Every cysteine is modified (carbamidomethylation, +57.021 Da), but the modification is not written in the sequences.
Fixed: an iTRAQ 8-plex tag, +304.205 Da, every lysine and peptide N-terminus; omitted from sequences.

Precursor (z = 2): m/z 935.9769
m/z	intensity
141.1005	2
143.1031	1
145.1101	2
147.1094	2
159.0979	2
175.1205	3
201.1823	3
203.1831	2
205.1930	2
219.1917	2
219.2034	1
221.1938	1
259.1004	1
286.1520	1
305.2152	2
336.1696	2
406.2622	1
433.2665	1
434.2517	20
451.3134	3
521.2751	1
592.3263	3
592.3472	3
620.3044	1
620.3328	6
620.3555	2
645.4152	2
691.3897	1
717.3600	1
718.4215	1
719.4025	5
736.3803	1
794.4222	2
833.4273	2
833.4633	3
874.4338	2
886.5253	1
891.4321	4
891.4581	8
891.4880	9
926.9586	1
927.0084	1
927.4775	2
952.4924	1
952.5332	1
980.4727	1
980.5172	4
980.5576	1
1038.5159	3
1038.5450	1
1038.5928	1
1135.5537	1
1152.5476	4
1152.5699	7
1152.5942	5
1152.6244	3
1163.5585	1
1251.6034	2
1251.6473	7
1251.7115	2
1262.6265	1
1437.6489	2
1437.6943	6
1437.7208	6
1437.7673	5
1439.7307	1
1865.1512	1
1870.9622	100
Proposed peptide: EWVNFPSSVAFQR
Estimated probability: 99%
PTMs: only the fixed ones
Precursor mass error: -15.4 ppm
Intensity explained: 66%
Bonds covered: 9 of 12
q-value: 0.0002
Fragment matches: 175.12 y1, 286.15 y2-NH3, 305.22 intact tag, 406.26 a1, 434.25 b1, 521.28 y4, 592.35 a2, 620.33 b2, 620.36 y5, 691.39 a3, 719.40 b3, 794.42 y7, 833.46 b4, 874.43 y8-NH3, 891.46 y8, 927.01 prec-H2O 2+, 927.48 prec-NH3 2+, 952.53 a5, 980.52 b5, 1038.55 y9, 1135.55 y10-NH3, 1152.57 y10, 1251.65 b8, 1437.72 y12, 1870.96 prec

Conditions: Sample species: Arachis hypogaea. Recorded for this sample: run type: fraction series; material: shell; extract: high-pH reversed-phase peptide fraction; itraq channels: mixed treatment conditions. The peptides come from proteins digested with trypsin. Acquisition instrument: TripleTOF 5600.